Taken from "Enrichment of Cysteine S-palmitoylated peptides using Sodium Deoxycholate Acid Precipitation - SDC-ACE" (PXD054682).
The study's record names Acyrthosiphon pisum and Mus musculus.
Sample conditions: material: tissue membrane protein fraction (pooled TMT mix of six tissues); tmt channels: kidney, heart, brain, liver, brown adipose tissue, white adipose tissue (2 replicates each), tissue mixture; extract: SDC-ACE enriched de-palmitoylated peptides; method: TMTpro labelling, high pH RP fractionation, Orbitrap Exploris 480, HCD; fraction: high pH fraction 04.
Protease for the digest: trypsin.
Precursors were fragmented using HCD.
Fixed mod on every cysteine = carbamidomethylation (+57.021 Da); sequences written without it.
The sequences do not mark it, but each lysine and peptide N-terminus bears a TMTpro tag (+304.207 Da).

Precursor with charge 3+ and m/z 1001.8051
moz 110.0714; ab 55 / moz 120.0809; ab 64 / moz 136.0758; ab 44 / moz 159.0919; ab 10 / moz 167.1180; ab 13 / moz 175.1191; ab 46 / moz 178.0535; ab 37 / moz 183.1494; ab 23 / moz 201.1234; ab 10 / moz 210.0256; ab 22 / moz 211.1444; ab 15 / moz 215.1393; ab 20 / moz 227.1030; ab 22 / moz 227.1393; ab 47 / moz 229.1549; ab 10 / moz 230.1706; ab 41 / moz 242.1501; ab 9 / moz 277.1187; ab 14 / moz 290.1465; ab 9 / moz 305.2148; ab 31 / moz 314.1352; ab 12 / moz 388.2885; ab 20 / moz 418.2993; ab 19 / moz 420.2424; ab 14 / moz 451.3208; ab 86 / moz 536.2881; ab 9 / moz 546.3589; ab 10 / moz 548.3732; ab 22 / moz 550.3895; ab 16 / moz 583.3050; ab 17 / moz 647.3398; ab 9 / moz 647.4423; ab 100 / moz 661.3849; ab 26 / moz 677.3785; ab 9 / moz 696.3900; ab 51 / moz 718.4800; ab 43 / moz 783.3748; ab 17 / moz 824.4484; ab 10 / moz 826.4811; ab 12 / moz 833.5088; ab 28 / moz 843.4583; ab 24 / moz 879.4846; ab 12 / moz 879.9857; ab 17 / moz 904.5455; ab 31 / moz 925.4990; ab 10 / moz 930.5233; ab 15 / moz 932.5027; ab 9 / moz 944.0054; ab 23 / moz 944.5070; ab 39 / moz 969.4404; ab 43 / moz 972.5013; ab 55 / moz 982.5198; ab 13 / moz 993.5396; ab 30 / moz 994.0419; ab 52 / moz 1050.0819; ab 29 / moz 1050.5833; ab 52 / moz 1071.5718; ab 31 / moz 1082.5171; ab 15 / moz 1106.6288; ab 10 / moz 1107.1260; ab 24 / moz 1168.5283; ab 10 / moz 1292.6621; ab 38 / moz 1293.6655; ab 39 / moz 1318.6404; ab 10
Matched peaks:
| m/z | ion |
|---|---|
| 110.07 | immonium H |
| 120.08 | immonium F |
| 136.08 | immonium Y |
| 175.12 | y1 |
| 290.15 | y2 |
| 305.21 | tag ion |
| 420.24 | b1 |
| 583.31 | b2 |
| 696.39 | b3 |
| 783.37 | y6 |
| 843.46 | b4 |
| 944.51 | a5 |
| 969.44 | y8 |
| 972.50 | b5 |
| 1071.57 | b6 |
| 1082.52 | y9 |
| 1292.66 | y11 |
| 1293.67 | y11 M+1 |
Best match: DYIFEVM(+15.99)DCSMPLIGEHQVEDR 0.70 or DYIFEVMDCSM(+15.99)PLIGEHQVEDR 0.30
Same sequence; the site is what is uncertain.
Protein: Synapsin-2 (Syn2, Q64332) | Taxon: Mus musculus | Neutral mass: 3002.393 Da